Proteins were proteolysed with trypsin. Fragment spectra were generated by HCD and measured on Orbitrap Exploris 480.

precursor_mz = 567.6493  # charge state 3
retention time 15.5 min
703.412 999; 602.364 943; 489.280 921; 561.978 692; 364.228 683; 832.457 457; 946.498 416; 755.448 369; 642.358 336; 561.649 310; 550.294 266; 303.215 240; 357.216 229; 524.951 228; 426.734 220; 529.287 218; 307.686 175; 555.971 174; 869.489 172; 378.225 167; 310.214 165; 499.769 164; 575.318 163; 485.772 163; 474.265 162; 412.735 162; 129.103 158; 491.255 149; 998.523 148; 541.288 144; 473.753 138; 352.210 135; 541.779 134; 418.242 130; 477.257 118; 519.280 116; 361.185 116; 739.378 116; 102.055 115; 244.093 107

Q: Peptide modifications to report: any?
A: The answer is no.

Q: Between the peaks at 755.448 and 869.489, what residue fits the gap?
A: Gap of 114.041 observed, consistent with residue mass 114.043 for asparagine (N).

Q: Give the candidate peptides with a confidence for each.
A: {"DRKELLNETLADRK": 0.99}

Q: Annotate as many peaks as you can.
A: 703.412 = y6 | 602.364 = y5 | 489.280 = y4 | 561.978 = precursor-NH3^3 | 832.457 = y7 | 946.498 = y8 | 755.448 = b6 | 642.358 = b5 | 561.649 = precursor-H2O^3 | 550.294 = b9^2 | 303.215 = y2 | 426.734 = b7-NH3^2 | 869.489 = b7 | 378.225 = b6^2 | 499.769 = b8^2 | 129.103 = y1-H2O | 491.255 = b8-NH3^2 | 998.523 = b8 | 541.288 = b9-H2O^2 | 473.753 = y8^2 | 352.210 = y6^2 | 541.779 = b9-NH3^2 | 418.242 = y3 | 102.055 = E immonium | 244.093 = int(NE)

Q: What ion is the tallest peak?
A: Peak m/z 703.412 -> y6: the last 6 residues (TLADRK), charge 1+.

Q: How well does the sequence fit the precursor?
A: The error is +2.6 ppm, given a calculated m/z of 567.6478.